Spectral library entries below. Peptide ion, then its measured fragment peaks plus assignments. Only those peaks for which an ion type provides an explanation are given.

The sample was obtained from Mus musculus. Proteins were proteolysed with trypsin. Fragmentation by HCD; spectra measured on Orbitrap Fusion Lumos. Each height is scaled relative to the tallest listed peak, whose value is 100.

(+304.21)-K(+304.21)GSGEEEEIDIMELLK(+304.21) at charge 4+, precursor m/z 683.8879
[841.94, 100.0] [b10++]
[451.32, 52.9] [y1+]
[727.89, 49.1] [b8++]
[564.40, 36.7] [y2+]
[898.48, 22.5] [b11++]
[663.36, 19.6] [b7++]
[598.84, 12.3] [b6++]
[305.21, 11.0] [tag ion]
[677.49, 10.4] [y3+]
[784.93, 8.0] [b9++ iso1]
[1028.53, 8.0] [b13++]
[261.09, 8.0] [internal ME]
[784.43, 7.1] [b9++]
[534.32, 6.6] [b5++]
[102.05, 6.3] [immonium E]
[806.53, 4.7] [y4+]
[964.00, 4.6] [b12++]
[229.12, 4.2] [internal ID]
[104.05, 4.1] [immonium M]
[832.93, 3.3] [b10-H2O++]
[259.09, 3.2] [internal EE]
[215.14, 3.2] [internal EI-CO]
[937.57, 3.1] [y5+]
[243.13, 2.5] [internal EI]
[201.12, 2.4] [internal ID-CO]
How sure: confident

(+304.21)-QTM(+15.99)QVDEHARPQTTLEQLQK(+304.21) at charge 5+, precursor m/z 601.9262
[451.32, 100.0] [y1+]
[579.38, 51.5] [y2+]
[562.35, 46.9] [y2-NH3+]
[648.66, 27.2] [b14+++]
[101.07, 24.5] [immonium Q]
[729.37, 21.1] [b16+++]
[305.21, 14.9] [tag ion]
[686.35, 14.1] [b15+++]
[281.68, 12.8] [y2-NH3++]
[972.48, 10.9] [b14++]
[1093.54, 10.9] [b16++]
[681.36, 10.6] [b3+]
[433.27, 10.3] [b1+]
[614.97, 9.9] [b13+++]
[534.32, 9.2] [b2+]
[692.46, 8.9] [y3+]
[758.88, 8.6] [b10++]
[809.42, 8.6] [b4+]
[561.37, 8.2] [y2-H2O+]
[110.07, 7.5] [immonium H]
[959.51, 7.4] [b6-CH4SO+]
[963.48, 6.5] [b14-H2O++]
[1023.51, 6.4] [b6+]
[102.05, 6.3] [immonium E]
[1152.56, 5.9] [b7+]
[772.05, 5.8] [b17+++]
[1029.03, 5.4] [b15++]
[516.31, 5.4] [b2-H2O+]
[645.31, 5.4] [b8++]
[226.16, 5.0] [y1++]
[290.19, 4.9] [y2++]
How sure: confident

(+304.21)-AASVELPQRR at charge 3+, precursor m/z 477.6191
[539.31, 100.0] [y4-NH3+]
[335.21, 94.5] [y5++]
[175.12, 85.9] [y1+]
[534.32, 78.8] [b3+]
[762.43, 75.0] [b5+]
[633.39, 48.7] [b4+]
[556.33, 47.5] [y4+]
[278.67, 42.3] [y4++]
[781.43, 36.7] [y6-NH3+]
[516.31, 29.4] [b3-H2O+]
[652.39, 29.0] [y5-NH3+]
[1038.57, 28.6] [y9-NH3+]
[447.29, 27.3] [b2+]
[376.25, 23.2] [b1+]
[270.16, 22.3] [y4-NH3++]
[967.53, 22.0] [y8-NH3+]
[102.06, 21.0] [immonium E]
[305.21, 20.2] [tag ion]
[669.42, 19.1] [y5+]
[382.22, 18.1] [internal PQR]
[112.09, 15.5] [immonium R-NH3]
[1055.60, 14.9] [y9+]
[615.38, 14.3] [b4-H2O+]
[984.56, 11.4] [y8+]
[628.87, 10.6] [b9++]
[875.52, 10.6] [b6+]
[528.30, 10.5] [y9++]
[734.44, 9.7] [a5+]
How sure: confident

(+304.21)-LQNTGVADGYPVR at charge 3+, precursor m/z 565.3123
[591.32, 100.0] [y5+]
[777.39, 91.9] [y7+]
[818.47, 68.4] [b5+]
[546.36, 65.6] [b2+]
[418.30, 63.2] [b1+]
[706.35, 50.7] [y6+]
[354.21, 34.3] [y3-NH3+]
[933.48, 34.2] [y9+]
[660.40, 33.4] [b3+]
[371.24, 30.8] [y3+]
[175.12, 21.9] [y1+]
[136.08, 18.0] [immonium Y]
[305.21, 17.7] [tag ion]
[761.45, 13.1] [b4+]
[876.46, 12.9] [y8+]
[801.45, 11.4] [b5-NH3+]
[390.30, 9.5] [a1+]
[534.30, 9.4] [y4+]
[800.46, 7.6] [b5-H2O+]
[197.13, 7.2] [internal PV]
[917.54, 6.9] [b6+]
[101.07, 6.0] [immonium Q]
How sure: confident

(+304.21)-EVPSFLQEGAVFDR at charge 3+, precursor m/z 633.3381
[533.33, 100.0] [b2+]
[120.08, 73.8] [immonium F]
[864.48, 65.8] [b5+]
[717.41, 59.0] [b4+]
[699.40, 57.8] [b4-H2O+]
[664.34, 57.5] [y6+]
[175.12, 54.5] [y1+]
[434.26, 53.5] [b1+]
[793.38, 47.9] [y7+]
[921.44, 43.0] [y8+]
[904.42, 29.6] [y8-NH3+]
[305.21, 29.3] [tag ion]
[505.33, 16.8] [a2+]
[437.22, 15.5] [y3+]
[258.11, 15.2] [internal QE]
[420.19, 13.3] [y3-NH3+]
[101.07, 12.9] [immonium Q]
[171.11, 9.1] [internal AV]
How sure: confident